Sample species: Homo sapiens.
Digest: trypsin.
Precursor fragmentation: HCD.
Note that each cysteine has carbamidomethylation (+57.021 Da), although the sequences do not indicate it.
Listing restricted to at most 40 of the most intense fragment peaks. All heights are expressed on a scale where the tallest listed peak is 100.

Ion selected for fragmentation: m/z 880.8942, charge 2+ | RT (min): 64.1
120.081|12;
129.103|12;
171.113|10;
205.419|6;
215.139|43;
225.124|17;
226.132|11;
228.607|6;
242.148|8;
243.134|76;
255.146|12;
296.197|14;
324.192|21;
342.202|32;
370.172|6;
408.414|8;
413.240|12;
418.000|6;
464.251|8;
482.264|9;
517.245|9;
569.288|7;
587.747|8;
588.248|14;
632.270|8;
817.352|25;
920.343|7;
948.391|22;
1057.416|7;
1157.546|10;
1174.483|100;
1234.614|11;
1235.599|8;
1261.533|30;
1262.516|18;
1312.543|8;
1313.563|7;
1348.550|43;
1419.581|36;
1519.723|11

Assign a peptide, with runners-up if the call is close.
ELVASSPEMGQDFDHV (99%)

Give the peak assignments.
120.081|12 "F immonium";
129.103|12 "?";
171.113|10 "internal VA";
205.419|6 "?";
215.139|43 "a_2";
225.124|17 "b_2-H2O";
226.132|11 "?";
228.607|6 "?";
242.148|8 "?";
243.134|76 "b_2";
255.146|12 "y_2";
296.197|14 "?";
324.192|21 "b_3-H2O";
342.202|32 "b_3";
370.172|6 "y_3";
408.414|8 "?";
413.240|12 "b_4";
418.000|6 "?";
464.251|8 "?";
482.264|9 "b_5-H2O";
517.245|9 "y_4";
569.288|7 "?";
587.747|8 "y_10++";
588.248|14 "?";
632.270|8 "y_5";
817.352|25 "y_7";
920.343|7 "?";
948.391|22 "y_8";
1057.416|7 "?";
1157.546|10 "?";
1174.483|100 "y_10";
1234.614|11 "?";
1235.599|8 "?";
1261.533|30 "?";
1262.516|18 "?";
1312.543|8 "?";
1313.563|7 "?";
1348.550|43 "y_12";
1419.581|36 "y_13";
1519.723|11 "?"

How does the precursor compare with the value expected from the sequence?
Compared with the calculated m/z (880.8934), the error amounts to +0.9 ppm.

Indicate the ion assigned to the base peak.
The m/z 1174.483 peak is y_10, meaning the last 10 residues (PEMGQDFDHV), charge 1+.

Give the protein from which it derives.
Spectrin beta chain, erythrocytic (SPTB, P11277), residues 1710 to 1725.

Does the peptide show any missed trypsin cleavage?
Zero missed sites.